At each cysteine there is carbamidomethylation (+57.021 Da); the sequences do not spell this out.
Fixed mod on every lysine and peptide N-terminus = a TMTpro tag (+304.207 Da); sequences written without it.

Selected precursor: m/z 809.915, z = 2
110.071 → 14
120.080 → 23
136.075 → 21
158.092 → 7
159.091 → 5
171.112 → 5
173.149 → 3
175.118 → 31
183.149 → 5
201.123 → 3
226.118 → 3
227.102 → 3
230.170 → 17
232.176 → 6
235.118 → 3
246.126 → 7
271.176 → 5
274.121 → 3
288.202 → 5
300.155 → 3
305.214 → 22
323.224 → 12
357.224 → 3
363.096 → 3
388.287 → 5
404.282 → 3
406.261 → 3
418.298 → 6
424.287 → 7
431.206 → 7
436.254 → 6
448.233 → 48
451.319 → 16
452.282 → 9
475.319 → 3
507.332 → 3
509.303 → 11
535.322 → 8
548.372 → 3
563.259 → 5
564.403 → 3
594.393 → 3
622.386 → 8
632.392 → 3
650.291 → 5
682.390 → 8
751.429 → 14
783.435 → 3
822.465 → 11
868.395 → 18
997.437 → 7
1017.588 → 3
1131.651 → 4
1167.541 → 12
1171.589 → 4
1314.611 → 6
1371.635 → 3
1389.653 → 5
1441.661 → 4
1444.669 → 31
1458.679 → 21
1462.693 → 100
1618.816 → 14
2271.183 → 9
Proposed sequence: FGIEAFSDCLR
Reliability: almost certain, 99%
Modified residues: only the fixed ones; Bonds covered: 10 of 10; From protein: D-beta-hydroxybutyrate dehydrogenase, mitochondrial (Bdh1, Q80XN0); Position in protein: 213-223; Order not fixed by the main ion series: none
Peak labels:
120.080 immonium F
158.092 y1-NH3
175.118 y1
271.176 y2-NH3
288.202 y2
300.155 internal GIE
305.214 cleaved tag
363.096 internal SDC
424.287 a1
431.206 y3-NH3
448.233 y3
452.282 b1
509.303 b2
563.259 y4
594.393 a3
622.386 b3
650.291 y5
751.429 b4
822.465 b5
868.395 y7
997.437 y8
1167.541 y10
1171.589 b8
1618.816 precursor

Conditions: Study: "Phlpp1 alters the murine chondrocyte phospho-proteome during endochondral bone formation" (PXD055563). Sample species: Mus musculus. Sample details: material: chondrocytes; extract: total protein (unenriched); fraction: 10. enzyme=trypsin. These spectra were measured on Orbitrap Fusion Lumos.